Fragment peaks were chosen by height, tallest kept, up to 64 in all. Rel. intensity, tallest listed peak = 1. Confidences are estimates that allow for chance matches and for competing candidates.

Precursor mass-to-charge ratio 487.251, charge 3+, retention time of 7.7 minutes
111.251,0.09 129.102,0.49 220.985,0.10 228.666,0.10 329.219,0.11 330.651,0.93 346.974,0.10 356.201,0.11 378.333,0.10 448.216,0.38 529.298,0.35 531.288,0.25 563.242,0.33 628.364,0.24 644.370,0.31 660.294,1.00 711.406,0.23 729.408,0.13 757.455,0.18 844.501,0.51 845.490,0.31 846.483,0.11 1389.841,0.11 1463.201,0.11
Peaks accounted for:
y4: 448.216
y5: 563.242
y6: 660.294
y6++: 330.651
b5: 529.298
b6: 628.364
b7: 729.408
b7-H2O: 711.406
Top candidate: KTEAVVTAPDGESR
Assignment confidence: 0.90
Monoisotopic mass: 1458.7314 Da
Intensity explained: 54%
From protein: DNA-directed RNA polymerase subunit beta' (rpoC, A0A4P9C8M9)
Species: Eubacterium maltosivorans
Precursor neutral mass: 1458.731 Da

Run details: The sample material stems from Eubacterium maltosivorans. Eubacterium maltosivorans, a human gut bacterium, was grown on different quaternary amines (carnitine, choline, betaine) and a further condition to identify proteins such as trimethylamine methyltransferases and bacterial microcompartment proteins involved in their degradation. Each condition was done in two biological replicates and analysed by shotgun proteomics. Recorded for this sample: material: cells; medium: basal medium with 2.5 g/L peptone and 2.5 g/L yeast extract; treatment: carnitine; dose: 20 mM; time: late exponential phase. Cleavage enzyme: trypsin. Recorded with HCD fragmentation (instrument: Orbitrap Exploris 480).